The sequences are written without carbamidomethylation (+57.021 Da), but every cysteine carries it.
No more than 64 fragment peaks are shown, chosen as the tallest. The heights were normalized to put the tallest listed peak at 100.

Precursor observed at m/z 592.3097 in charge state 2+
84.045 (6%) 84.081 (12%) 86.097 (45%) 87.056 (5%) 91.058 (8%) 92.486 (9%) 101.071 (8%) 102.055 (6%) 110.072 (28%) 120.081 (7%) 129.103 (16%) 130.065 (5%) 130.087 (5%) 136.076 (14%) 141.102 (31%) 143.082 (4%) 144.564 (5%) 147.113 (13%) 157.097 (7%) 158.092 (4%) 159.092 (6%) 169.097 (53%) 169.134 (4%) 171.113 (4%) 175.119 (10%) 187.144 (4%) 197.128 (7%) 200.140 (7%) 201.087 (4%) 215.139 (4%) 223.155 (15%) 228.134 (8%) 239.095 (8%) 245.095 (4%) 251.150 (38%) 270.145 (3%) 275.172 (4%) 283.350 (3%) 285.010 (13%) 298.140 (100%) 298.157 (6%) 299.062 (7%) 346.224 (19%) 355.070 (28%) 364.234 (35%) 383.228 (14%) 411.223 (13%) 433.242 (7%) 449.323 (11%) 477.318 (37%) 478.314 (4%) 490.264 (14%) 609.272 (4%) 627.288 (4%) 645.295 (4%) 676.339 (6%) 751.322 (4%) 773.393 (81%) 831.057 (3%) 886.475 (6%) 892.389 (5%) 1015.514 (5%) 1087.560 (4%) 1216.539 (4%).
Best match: PAEIPWGSAGAK
How sure: 99%
Mods: none; Precursor mass error: +1.3 ppm; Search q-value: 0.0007; Protein match: Glyceraldehyde-3-phosphate dehydrogenase (gapdhs, A0A8C4DAI2); Residues the ladder does not order: P1-A2, S8-A9, G10-A11
Fragment ions:
84.05 → immonium E-H2O
84.08 → immonium K-NH3
86.10 → immonium L/I
102.06 → immonium E
129.10 → y(1)-H2O
130.09 → y(1)-NH3
141.10 → a(2)
147.11 → y(1)
159.09 → immonium W
169.10 → b(2)
200.14 → y(2)-H2O
201.09 → internal-AE
270.15 → a(3)
275.17 → y(3)
298.14 → b(3)
383.23 → a(4)
411.22 → b(4)
433.24 → y(5)
490.26 → y(6)
676.34 → y(7)
773.39 → y(8)
886.48 → y(9)
1015.51 → y(10)

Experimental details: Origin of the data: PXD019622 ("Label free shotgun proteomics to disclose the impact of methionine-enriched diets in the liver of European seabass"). The biological source of the sample is Dicentrarchus labrax. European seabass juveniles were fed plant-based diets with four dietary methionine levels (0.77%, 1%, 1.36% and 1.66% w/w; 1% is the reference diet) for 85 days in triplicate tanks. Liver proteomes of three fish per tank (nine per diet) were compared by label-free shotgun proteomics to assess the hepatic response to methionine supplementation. Proteolysis: trypsin. MS used: Q Exactive.